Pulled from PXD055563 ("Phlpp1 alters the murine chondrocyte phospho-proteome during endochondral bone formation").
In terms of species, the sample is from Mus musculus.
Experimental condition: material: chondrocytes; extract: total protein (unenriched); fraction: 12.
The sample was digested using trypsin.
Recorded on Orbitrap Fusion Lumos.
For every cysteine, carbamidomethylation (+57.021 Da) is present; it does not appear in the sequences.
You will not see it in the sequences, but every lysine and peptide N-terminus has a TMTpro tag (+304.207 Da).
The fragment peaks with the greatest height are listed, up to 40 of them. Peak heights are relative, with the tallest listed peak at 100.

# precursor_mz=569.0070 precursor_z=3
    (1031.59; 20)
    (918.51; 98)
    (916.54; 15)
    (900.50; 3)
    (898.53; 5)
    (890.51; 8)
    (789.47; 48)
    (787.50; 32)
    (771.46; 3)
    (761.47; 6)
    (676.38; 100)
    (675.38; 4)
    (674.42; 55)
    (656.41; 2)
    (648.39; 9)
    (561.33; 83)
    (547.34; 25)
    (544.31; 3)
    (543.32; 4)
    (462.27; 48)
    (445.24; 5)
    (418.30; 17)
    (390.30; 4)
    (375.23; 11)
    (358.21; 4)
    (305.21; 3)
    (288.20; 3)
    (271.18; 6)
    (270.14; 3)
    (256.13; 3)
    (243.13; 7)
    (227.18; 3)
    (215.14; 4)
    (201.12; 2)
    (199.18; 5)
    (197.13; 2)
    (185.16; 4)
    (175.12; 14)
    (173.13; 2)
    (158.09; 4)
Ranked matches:
  LEELELLVSSLR | 0.99
Modified residues: only the fixed ones | Formula: C70[13C]7H134N16[15N]2O24 | Calculated monoisotopic mass: 1703.9994 Da | Intensity explained: 98% | Backbone bonds with an ion: 11 of 11 | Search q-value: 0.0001 | Order not shown by the fragments: none
Peaks accounted for: 175.12 is y1, 288.20 is y2, 375.23 is y3, 462.27 is y4, 561.33 is y5, 674.42 is y6, 787.50 is y7, 916.54 is y8, 418.30 is b1, 547.34 is b2, 676.38 is b3, 789.47 is b4, 918.51 is b5, 1031.59 is b6, 158.09 is y1-NH3, 271.18 is y2-NH3, 358.21 is y3-NH3, 445.24 is y4-NH3, 543.32 is y5-H2O, 544.31 is y5-NH3, 656.41 is y6-H2O, 898.53 is y8-H2O, 771.46 is b4-H2O, 900.50 is b5-H2O, 390.30 is a1, 648.39 is a3, 761.47 is a4, 890.51 is a5, 173.13 is int SL-CO, 199.18 is int LL-CO, 201.12 is int SL, 215.14 is int EL-CO, 227.18 is int LL, 243.13 is int EL, 305.21 is intact tag